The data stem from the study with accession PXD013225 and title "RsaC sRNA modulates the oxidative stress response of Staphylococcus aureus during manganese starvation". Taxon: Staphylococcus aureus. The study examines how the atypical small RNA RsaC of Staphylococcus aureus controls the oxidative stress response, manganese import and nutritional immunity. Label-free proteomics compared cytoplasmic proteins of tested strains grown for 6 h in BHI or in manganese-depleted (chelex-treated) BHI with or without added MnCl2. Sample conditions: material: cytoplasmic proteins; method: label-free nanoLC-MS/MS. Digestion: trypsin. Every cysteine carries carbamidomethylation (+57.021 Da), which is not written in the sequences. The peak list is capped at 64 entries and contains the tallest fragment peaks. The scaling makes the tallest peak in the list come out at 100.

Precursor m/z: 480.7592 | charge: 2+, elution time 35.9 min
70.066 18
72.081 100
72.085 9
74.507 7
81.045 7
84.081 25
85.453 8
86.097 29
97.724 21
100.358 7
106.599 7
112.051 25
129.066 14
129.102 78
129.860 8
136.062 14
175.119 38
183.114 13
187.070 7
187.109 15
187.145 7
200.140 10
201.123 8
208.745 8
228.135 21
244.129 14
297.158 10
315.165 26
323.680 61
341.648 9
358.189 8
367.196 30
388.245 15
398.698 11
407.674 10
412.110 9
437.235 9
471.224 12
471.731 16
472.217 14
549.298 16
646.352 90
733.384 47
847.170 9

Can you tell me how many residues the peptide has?
It contains 10 residues.

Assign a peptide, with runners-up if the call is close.
AGVSPSTVSR
Confidence: 99%

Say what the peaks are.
{"70.066": "imm P", "72.081": "imm V", "129.066": "b2", "175.119": "y1", "183.114": "internal-TV-18", "187.109": "internal-VS", "200.140": "a3", "201.123": "internal-TV", "228.135": "b3", "244.129": "internal-GVS", "297.158": "b4-18", "315.165": "b4", "323.680": "y6^2+", "358.189": "y7-18^2+", "367.196": "y7^2+", "549.298": "y5", "646.352": "y6", "733.384": "y7"}